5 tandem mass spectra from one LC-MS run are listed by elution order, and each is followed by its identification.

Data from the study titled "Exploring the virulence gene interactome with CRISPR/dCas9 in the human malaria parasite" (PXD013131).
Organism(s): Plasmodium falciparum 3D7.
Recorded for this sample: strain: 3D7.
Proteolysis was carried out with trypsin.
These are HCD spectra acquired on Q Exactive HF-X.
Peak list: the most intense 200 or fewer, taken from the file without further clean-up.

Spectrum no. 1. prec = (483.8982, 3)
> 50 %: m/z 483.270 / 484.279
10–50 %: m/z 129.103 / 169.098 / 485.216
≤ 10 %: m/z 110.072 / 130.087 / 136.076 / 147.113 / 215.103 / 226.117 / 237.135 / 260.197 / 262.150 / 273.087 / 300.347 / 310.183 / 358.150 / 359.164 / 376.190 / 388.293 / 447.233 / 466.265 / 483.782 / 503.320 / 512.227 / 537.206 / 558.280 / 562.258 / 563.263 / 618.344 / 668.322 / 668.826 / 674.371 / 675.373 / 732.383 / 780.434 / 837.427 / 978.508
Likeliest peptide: NGYHVM(+15.99)NDDKLK
Conf.: very strong
Fragment matches: 110.072 -> Imm-H, 129.103 -> y(1)-H2O, 130.087 -> y(1)-NH3, 136.076 -> Imm-Y, 147.113 -> y(1), 260.197 -> y(2), 358.150 -> GYH internal, 388.293 -> y(3), 503.320 -> y(4), 558.280 -> y(9)++, 618.344 -> y(5), 668.322 -> y(11)++, 668.826 -> y(11)++ M+1, 732.383 -> y(6)

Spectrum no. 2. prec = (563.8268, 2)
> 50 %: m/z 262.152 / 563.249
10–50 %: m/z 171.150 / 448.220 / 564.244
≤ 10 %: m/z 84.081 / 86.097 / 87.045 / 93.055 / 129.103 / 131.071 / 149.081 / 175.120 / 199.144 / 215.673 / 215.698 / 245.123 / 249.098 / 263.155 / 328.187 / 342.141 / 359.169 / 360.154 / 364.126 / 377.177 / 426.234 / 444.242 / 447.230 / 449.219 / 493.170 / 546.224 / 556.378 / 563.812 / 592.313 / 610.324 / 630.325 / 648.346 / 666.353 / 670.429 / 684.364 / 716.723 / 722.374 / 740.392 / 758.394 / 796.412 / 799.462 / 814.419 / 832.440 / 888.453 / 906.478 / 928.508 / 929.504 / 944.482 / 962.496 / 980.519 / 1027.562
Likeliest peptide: VVEENPKAIK
Conf.: strong
Fragment matches: 84.081 -> Imm-K-NH3, 86.097 -> Imm-L/I, 129.103 -> y(1)-H2O, 171.150 -> a(2), 199.144 -> b(2), 328.187 -> b(3), 556.378 -> y(5), 670.429 -> y(6), 796.412 -> b(7), 799.462 -> y(7), 928.508 -> y(8), 929.504 -> y(8) M+1, 980.519 -> b(9), 1027.562 -> y(9)

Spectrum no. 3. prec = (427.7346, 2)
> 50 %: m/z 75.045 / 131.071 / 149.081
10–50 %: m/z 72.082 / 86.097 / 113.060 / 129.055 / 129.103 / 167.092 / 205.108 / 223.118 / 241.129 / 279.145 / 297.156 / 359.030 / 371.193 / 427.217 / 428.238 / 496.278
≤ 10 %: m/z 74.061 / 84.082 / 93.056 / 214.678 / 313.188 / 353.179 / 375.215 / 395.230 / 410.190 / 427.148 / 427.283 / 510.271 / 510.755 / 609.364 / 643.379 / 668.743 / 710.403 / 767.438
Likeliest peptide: SGTITTFK
Conf.: strong
Fragment matches: 74.061 -> Imm-T, 84.082 -> Imm-K-NH3, 86.097 -> Imm-L/I, 129.103 -> y(1)-H2O, 375.215 -> y(7)-H2O++, 395.230 -> y(3), 496.278 -> y(4), 609.364 -> y(5), 710.403 -> y(6), 767.438 -> y(7)

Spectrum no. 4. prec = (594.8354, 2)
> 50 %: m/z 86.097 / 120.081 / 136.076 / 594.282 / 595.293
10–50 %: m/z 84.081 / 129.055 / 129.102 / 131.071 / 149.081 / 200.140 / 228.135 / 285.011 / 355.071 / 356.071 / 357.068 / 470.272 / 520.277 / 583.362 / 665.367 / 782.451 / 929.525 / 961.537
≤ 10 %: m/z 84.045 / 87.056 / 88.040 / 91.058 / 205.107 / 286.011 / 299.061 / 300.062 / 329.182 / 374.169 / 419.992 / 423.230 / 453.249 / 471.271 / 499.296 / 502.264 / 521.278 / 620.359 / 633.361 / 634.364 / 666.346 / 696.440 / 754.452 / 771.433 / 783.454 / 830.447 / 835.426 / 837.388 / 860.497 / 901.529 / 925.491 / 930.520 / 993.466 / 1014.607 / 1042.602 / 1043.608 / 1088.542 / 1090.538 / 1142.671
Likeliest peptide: NLTNILPFEK
Conf.: very strong
Fragment matches: 84.045 -> Imm-E-H2O, 84.081 -> Imm-K-NH3, 86.097 -> Imm-L/I, 87.056 -> a(1), 120.081 -> Imm-F, 129.102 -> y(1)-H2O, 200.140 -> a(2), 228.135 -> b(2), 329.182 -> b(3), 374.169 -> PFE internal, 502.264 -> y(4)-H2O, 520.277 -> y(4), 521.278 -> y(4) M+1, 633.361 -> y(5), 634.364 -> y(5) M+1, 860.497 -> y(7), 961.537 -> y(8)

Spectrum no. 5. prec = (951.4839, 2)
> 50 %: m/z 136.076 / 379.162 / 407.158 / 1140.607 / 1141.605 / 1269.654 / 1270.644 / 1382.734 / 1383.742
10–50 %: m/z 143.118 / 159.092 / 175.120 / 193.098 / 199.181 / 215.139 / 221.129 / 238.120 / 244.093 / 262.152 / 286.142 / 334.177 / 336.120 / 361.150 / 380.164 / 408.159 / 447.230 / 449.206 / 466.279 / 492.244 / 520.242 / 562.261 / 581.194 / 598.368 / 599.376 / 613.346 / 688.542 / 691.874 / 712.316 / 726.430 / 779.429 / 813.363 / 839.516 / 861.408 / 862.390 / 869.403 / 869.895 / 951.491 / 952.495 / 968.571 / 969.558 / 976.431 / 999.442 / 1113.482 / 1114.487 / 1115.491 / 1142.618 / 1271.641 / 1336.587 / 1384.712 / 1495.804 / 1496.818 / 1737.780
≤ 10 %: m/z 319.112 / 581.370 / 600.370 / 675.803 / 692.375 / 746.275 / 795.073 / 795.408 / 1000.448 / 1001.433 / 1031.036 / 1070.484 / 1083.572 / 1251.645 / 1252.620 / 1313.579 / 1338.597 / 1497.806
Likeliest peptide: ADGYIIEGDELLFYKR
Conf.: very strong
Fragment matches: 136.076 -> Imm-Y, 175.120 -> y(1), 244.093 -> b(3), 334.177 -> GYI internal, 336.120 -> DGY internal, 379.162 -> a(4), 380.164 -> a(4) M+1, 407.158 -> b(4), 408.159 -> b(4) M+1, 449.206 -> DGYI internal, 466.279 -> y(3), 492.244 -> a(5), 520.242 -> b(5), 613.346 -> y(4), 691.874 -> y(11)++, 692.375 -> y(11)++ M+1, 726.430 -> y(5), 839.516 -> y(6), 951.491 -> parent++, 1140.607 -> y(9), 1141.605 -> y(9) M+1, 1142.618 -> y(9) M+2, 1251.645 -> y(10)-H2O, 1252.620 -> y(10)-NH3, 1269.654 -> y(10), 1382.734 -> y(11), 1383.742 -> y(11) M+1, 1495.804 -> y(12), 1496.818 -> y(12) M+1